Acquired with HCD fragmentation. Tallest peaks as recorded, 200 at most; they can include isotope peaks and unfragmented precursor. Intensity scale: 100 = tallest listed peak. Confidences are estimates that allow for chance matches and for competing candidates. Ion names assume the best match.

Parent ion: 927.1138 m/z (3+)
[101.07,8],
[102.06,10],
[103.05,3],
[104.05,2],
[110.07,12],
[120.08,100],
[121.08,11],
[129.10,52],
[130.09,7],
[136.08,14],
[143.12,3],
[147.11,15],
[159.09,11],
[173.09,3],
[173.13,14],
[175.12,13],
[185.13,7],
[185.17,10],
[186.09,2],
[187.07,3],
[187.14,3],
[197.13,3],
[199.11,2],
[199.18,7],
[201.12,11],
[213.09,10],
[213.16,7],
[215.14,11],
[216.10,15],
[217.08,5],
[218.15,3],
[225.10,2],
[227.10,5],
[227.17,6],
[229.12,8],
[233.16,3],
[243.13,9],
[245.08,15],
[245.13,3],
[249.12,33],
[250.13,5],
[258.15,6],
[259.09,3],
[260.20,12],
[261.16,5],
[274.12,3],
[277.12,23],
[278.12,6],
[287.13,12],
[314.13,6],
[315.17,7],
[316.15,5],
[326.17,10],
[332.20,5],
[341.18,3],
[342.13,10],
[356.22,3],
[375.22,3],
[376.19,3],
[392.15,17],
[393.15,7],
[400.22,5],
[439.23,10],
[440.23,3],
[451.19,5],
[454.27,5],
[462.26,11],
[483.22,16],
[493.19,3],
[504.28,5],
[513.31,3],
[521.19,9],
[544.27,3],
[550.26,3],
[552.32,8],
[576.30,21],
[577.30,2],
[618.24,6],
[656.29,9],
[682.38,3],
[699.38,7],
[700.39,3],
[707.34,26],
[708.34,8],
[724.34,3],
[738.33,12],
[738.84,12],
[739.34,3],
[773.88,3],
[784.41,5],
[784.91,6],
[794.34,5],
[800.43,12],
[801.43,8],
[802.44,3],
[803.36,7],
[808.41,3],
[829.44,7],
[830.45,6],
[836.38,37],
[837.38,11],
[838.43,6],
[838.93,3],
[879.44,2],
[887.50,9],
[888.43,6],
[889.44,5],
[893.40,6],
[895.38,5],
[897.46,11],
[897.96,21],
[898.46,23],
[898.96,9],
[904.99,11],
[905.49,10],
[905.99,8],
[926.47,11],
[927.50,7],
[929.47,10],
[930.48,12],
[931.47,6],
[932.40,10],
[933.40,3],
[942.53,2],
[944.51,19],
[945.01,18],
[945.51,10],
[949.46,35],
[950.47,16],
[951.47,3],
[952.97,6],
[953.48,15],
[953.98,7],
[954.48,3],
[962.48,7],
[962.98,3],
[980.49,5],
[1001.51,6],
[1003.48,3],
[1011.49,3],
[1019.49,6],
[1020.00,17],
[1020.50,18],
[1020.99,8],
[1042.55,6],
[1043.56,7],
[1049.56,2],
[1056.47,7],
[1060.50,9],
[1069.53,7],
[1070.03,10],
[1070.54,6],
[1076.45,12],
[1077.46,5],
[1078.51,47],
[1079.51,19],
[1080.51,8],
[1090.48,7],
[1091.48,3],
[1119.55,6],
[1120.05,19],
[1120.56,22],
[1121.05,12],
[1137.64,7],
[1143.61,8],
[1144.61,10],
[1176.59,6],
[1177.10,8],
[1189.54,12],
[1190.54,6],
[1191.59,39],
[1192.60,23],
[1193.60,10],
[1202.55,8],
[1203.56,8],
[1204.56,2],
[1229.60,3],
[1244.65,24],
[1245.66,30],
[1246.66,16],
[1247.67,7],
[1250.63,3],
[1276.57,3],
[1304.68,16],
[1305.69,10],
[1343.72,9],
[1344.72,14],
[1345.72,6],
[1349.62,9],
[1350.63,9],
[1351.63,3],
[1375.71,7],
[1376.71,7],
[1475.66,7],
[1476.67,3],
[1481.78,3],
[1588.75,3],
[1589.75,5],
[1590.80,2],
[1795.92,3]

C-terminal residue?
It is lysine (K).

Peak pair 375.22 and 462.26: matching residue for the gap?
The interval measures 87.04 and matches serine (S), residue mass 87.03.

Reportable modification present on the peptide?
No, there is none to report.

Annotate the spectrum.
y1+ +K (147.11), y2+ +L (260.20), y3+ +D (375.22), y4+ +S (462.26), y5+ +N (576.30), y6+ +M (707.34), y7+ +E (836.38), y8+ +L (949.46), y9+ +E (1078.51), y10+ +L (1191.59), y11+ +L (1304.68), y12+ +A (1375.71), y14+ +SQ (1590.80), b2+ +GE (187.07), b3+ +K (315.17), b6+ +PDE (656.29), b7+ +F (803.36), b8+ +E (932.40), b10+ +SG (1076.45), b11+ +I (1189.54), b12+ +S (1276.57), b14+ +QA (1475.66), b14++ (738.33), b15+ +L (1588.75), y1-H2O+ (129.10), y1-NH3+ (130.09), y9-H2O+ (1060.50), y18-NH3++ (980.49), internal-SGI (258.15), internal-SQA (287.13), internal-SDL (316.15), internal-KPD (341.18), internal-PDE (342.13), internal-LLE (356.22), internal-DEF (392.15), internal-ISQA (400.22), internal-EFES (493.19), internal-DEFE (521.19), internal-PDEFE (618.24), immonium Q (101.07), immonium E (102.06), immonium M (104.05), immonium F (120.08), immonium F iso1 (121.08), internal-DEF iso1 (393.15), y5+ iso1 (577.30), y6+ iso1 (708.34), b14++ iso1 (738.84), b14++ iso2 (739.34), y7+ iso1 (837.38), b8+ iso1 (933.40), y8+ iso1 (950.47), y8+ iso2 (951.47), b10+ iso1 (1077.46), y9+ iso1 (1079.51), y9+ iso2 (1080.51), b11+ iso1 (1190.54), y10+ iso1 (1192.60), y10+ iso2 (1193.60), y12+ iso1 (1376.71), b14+ iso1 (1476.67)

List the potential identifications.
1. GEKPDEFESGISQALLELEMNSDLK (confidence 99%)

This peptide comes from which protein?
Small ribosomal subunit protein eS7 (RPS7, P62081), residues 13 to 37.

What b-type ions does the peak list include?
b2, b3, b6, b7, b8, b10, b11, b12, b14 and b15.

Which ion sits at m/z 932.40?
The signal at m/z 932.40 is annotated b8+: the first 8 residues (GEKPDEFE), charge 1+.

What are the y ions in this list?
y1, y2, y3, y4, y5, y6, y7, y8, y9, y10, y11, y12 and y14.